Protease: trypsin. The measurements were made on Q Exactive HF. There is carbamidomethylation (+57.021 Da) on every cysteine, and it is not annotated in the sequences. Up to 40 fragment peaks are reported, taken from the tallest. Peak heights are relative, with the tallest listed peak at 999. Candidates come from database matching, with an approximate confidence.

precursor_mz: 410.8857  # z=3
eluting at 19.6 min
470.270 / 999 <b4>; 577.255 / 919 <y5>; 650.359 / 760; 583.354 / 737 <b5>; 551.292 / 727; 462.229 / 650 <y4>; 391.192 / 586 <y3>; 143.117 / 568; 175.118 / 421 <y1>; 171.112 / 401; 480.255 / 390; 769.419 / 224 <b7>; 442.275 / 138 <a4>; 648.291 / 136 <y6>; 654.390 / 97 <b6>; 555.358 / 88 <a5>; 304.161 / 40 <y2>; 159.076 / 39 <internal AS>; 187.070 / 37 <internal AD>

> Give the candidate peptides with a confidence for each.
LRAELADASER (0.99)

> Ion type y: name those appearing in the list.
y1, y2, y3, y4, y5 and y6.

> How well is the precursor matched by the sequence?
By calculation the m/z is 410.8861, which means an error of -0.9 ppm.